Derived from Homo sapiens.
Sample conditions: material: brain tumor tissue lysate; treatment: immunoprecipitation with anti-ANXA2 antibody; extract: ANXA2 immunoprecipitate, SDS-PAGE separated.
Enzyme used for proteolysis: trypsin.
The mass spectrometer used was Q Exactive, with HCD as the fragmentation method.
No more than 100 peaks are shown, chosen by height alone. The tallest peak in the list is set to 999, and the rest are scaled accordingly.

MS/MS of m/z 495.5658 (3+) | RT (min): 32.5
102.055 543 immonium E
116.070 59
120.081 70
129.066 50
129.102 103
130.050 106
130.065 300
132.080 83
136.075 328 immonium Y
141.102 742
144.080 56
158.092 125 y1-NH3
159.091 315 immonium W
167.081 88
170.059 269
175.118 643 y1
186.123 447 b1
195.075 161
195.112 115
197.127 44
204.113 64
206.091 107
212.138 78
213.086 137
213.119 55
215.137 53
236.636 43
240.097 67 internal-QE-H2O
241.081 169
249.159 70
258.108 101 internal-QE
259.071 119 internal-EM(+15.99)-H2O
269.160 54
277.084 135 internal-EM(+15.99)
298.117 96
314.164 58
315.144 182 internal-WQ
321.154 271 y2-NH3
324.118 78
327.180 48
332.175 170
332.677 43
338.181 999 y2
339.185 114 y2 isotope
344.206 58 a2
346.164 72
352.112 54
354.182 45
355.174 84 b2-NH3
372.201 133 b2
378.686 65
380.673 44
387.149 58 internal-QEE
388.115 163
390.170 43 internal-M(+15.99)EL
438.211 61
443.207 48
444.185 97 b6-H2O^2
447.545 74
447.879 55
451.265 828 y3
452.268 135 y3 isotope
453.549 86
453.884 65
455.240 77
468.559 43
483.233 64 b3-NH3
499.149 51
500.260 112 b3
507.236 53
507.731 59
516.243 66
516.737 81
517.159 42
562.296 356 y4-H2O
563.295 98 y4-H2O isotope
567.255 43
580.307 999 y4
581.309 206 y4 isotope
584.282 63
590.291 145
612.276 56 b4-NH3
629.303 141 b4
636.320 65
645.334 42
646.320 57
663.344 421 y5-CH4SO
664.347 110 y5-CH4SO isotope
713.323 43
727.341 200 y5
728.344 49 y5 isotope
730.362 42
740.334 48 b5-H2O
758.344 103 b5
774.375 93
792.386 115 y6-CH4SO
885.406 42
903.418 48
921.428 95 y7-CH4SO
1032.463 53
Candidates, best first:
1) (+57.02)-KWQEEM(+15.99)ELYR, highly likely
Modified residues: carbamidomethylation on the N-terminus and oxidation on M6 | Formula: C65H97N17O21S | Monoisotopic mass: 1483.6766 Da | Mass error: -0.7 ppm | Cleavages seen: 9 of 9 | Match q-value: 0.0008 | Source protein: Apolipoprotein A-I (APOA1, P02647) | Organism: Homo sapiens